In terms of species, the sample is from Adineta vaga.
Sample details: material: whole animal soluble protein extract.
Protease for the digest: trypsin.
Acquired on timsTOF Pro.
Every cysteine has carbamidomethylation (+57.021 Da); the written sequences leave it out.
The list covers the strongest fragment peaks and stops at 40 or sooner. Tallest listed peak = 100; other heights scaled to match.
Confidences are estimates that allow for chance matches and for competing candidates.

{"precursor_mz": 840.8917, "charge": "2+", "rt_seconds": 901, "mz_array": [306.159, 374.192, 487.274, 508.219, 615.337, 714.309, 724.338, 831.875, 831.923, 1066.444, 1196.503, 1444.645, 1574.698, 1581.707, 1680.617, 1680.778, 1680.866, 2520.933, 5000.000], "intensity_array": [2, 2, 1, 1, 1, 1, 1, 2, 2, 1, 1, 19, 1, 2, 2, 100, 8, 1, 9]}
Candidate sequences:
#1 VHHLQNEVTDSDMR (confidence 0.99)
Theoretical neutral mass: 1679.7686 Da; Precursor mass error: +0.2 ppm; Explained intensity: 84%; Bond coverage: 7 of 13; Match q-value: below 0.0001; Stretches of unproven order: N6-D10, S11-D12, M13-R14
Assignments: 1680.778 (precursor), 1444.645 (y12), 831.875 (precursor-H2O²⁺), 306.159 (y2), 374.192 (b3), 1581.707 (y13), 487.274 (b4), 615.337 (b5), 1066.444 (y9), 508.219 (y4), 714.309 (y12-NH3²⁺)